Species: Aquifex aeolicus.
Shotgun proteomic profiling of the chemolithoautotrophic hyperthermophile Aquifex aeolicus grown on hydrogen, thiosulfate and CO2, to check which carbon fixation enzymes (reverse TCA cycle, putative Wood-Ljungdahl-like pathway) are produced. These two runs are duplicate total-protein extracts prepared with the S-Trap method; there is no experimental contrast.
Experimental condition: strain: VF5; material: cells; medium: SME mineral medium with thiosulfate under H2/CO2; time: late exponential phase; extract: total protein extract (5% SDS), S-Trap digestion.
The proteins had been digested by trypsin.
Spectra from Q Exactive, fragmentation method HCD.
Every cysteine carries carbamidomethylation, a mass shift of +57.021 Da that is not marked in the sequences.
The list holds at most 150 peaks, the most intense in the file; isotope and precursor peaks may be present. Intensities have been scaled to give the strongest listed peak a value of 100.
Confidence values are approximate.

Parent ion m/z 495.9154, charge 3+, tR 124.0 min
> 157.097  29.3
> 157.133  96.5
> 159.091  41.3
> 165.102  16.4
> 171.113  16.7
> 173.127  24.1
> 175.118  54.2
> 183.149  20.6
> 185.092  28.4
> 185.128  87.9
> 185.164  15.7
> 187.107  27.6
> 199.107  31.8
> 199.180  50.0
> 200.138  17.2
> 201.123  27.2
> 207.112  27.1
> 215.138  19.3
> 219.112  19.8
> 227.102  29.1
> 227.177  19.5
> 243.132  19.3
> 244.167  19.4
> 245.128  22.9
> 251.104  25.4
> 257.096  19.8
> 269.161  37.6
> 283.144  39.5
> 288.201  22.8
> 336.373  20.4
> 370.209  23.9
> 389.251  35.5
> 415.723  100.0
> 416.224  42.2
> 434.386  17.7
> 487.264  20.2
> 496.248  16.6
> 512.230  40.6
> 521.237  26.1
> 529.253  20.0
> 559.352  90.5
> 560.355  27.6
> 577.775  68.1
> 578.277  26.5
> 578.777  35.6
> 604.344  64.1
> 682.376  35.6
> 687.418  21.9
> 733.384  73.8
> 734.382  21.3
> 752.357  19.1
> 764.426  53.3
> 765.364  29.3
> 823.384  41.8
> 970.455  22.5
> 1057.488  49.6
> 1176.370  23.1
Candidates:
- IAFPSFANMHTHI: high, 99%
Modified residues: none
Elemental formula: C69H100N18O17S
Monoisotopic mass: 1484.7235 Da
Share of listed intensity explained: 28%
Bonds covered: 8 of 12
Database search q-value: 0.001
Measured neutral mass: 1484.724 Da
Order not shown by the fragments: I1-A2, N8-H10, H12-I13
Fragment annotation: 157.13 a2+, 185.13 b2+, 245.13 y4-H2O++, 269.16 y2+, 370.21 y3+, 529.25 y9++, 577.78 y10++, 578.28 y10++ isotope, 578.78 y10++ 2nd isotope, 752.36 y6+, 823.38 y7+, 970.46 y8+, 1057.49 y9+